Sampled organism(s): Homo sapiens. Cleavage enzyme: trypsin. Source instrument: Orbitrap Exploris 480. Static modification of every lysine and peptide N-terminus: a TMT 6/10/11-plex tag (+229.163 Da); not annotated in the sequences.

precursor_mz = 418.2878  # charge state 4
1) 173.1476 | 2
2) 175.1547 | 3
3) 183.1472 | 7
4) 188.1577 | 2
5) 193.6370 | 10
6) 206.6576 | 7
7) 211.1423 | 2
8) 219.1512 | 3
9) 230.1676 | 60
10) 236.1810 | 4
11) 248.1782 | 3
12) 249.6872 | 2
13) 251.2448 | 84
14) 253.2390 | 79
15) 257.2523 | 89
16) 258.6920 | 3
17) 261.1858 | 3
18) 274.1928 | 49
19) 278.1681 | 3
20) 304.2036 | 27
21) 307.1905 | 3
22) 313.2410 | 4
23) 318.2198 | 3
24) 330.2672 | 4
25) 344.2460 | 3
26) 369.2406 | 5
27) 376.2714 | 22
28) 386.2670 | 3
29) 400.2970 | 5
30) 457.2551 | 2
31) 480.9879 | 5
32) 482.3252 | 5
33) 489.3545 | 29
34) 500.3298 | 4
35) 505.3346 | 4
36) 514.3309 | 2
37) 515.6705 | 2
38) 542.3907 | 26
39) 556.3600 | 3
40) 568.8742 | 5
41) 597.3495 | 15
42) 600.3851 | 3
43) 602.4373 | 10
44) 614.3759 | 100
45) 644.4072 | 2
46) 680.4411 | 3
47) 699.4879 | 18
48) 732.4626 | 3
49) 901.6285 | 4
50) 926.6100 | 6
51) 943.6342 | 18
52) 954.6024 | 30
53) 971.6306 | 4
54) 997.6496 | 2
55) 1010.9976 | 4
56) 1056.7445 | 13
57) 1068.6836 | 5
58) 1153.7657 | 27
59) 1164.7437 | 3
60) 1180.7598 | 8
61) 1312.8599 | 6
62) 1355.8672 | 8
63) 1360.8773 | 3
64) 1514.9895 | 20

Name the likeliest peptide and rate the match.
RIDKPILK
Estimated confidence: almost certain, 99%

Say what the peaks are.
b1++	193.64
cleaved tag	230.17
y1	376.27
b1	386.27
b2-NH3	482.33
y2	489.35
b3-NH3	597.35
y3	602.44
b3	614.38
y4	699.49
a4	943.63
b4-NH3	954.60
b4	971.63
y5	1056.74
b5	1068.68
y6-H2O	1153.77
b6-NH3	1164.74

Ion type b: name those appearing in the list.
b1, b3, b4 and b5.

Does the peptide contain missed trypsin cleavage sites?
The number of missed sites is 1: after R1.